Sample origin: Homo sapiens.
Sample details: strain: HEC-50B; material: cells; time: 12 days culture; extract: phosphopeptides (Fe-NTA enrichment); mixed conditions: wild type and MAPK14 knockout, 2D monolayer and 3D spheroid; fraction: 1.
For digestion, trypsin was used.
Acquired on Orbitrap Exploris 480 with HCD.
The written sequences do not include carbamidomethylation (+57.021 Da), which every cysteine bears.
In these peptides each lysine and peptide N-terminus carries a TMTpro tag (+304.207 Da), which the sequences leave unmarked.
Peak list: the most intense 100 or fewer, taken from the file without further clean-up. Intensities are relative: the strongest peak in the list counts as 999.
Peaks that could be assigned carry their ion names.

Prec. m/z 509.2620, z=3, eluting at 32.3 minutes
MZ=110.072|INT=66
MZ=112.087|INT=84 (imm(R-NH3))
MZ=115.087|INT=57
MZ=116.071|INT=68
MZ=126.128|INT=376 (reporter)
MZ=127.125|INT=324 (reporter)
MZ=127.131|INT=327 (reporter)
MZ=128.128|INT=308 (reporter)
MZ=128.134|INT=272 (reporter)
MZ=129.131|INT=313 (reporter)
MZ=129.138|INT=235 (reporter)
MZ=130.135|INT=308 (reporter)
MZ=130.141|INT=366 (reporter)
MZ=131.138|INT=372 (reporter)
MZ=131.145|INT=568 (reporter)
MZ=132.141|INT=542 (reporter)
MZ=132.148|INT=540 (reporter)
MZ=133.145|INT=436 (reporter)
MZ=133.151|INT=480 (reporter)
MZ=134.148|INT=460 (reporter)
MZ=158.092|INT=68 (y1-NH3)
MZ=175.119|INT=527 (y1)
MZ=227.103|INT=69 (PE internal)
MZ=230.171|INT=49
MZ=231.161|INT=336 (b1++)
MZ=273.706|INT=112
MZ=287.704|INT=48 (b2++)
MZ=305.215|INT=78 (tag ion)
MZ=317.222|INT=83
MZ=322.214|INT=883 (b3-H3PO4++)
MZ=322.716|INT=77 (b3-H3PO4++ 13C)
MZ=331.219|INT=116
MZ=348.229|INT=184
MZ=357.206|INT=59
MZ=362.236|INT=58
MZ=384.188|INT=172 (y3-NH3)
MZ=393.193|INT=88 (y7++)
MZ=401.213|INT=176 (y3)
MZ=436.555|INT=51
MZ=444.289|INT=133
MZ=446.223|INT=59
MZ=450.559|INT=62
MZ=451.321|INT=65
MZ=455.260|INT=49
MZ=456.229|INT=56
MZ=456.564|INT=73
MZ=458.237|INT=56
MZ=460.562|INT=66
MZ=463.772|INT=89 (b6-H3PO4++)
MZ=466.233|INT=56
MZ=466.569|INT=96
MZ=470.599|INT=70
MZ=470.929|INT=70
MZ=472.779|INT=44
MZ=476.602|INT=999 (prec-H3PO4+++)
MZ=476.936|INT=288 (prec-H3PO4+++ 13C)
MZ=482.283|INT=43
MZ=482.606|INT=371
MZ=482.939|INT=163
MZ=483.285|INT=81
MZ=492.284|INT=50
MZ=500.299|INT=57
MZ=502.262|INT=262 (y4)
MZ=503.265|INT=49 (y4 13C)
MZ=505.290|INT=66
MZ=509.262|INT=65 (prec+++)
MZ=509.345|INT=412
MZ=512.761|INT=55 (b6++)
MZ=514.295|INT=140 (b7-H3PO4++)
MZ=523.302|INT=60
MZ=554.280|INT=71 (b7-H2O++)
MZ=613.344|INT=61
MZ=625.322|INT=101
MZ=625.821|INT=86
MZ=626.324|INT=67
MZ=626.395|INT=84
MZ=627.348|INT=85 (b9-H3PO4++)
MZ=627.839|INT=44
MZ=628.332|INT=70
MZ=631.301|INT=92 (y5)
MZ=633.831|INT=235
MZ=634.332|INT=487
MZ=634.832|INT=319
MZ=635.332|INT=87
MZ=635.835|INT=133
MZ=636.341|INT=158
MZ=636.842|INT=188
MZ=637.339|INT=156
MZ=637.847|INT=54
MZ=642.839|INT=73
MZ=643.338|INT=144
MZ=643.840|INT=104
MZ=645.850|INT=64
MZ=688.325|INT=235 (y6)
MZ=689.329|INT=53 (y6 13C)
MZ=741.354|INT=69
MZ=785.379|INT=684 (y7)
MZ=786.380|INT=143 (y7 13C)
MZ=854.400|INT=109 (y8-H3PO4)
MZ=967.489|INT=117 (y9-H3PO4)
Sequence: RLS[Phospho]PGETPER
How sure: 99%
Not ruled out: nothing close
Mods: phosphorylation on S3
Molecular formula: C55[13C]7H106N17[15N]2O23P
Theoretical neutral mass: 1524.7622 Da
Matched intensity: 68%
Protein match: Phostensin (PPP1R18, Q6NYC8)
Protein positions: 193-202